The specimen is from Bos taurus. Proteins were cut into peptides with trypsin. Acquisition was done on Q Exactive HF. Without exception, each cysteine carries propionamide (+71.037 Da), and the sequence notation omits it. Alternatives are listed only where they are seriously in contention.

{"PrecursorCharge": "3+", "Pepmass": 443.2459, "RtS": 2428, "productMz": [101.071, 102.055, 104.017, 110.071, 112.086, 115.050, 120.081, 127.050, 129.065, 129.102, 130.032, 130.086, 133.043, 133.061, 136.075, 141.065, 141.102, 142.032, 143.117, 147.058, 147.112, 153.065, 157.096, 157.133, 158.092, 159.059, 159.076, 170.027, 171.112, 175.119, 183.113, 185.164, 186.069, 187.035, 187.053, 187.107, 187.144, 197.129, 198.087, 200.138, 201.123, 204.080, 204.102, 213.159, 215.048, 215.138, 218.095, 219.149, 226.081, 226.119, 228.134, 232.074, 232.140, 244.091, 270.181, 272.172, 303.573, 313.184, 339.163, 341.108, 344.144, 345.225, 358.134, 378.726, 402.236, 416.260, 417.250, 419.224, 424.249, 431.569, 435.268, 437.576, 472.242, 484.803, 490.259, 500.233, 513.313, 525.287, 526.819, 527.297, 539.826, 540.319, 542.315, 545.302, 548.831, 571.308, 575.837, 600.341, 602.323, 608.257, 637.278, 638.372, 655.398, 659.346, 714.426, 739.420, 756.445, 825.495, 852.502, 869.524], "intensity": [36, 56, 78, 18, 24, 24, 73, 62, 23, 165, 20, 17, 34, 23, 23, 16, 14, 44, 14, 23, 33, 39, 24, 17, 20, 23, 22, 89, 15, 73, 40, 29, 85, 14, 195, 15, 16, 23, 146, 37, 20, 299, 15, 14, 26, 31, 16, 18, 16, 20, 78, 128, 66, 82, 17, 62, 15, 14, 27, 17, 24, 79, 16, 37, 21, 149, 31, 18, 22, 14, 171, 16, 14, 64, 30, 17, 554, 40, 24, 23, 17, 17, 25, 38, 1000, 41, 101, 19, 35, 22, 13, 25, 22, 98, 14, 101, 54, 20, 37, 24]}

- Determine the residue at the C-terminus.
  Arginine, i.e. R.

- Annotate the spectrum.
  101.071 int(AG-CO); 112.086 imm. R-NH3; 129.065 int(AG); 129.102 int(GV-CO); 157.096 int(GV); 158.092 y1-NH3; 175.119 y1; 185.164 int(VI-CO); 187.144 int(IT-CO); 197.129 int(IT-H2O); 200.138 int(LN-CO); 204.080 a2; 213.159 int(VI); 215.138 int(IT); 228.134 int(LN); 232.074 b2; 270.181 int(GVI); 272.172 y2; 378.726 y6(2+); 435.268 y7(2+); 484.803 y8(2+); 513.313 y9(2+); 525.287 y4-NH3; 539.826 y10-H2O(2+); 540.319 y10-NH3(2+); 542.315 y4; 548.831 y10(2+); 638.372 y5-NH3; 655.398 y5; 739.420 y6-NH3; 756.445 y6; 852.502 y7-NH3; 869.524 y7

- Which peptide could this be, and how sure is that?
  GCAGVITLNRPR
Probability: 0.99
Alternatives: none close
Likely also present: VKVDEVGGEALGR (3+, m/z 443.58): 232.140 y2; 345.225 y3; 416.260 y4; 545.302 y5; 571.308 b5; 602.323 y6; 659.346 y7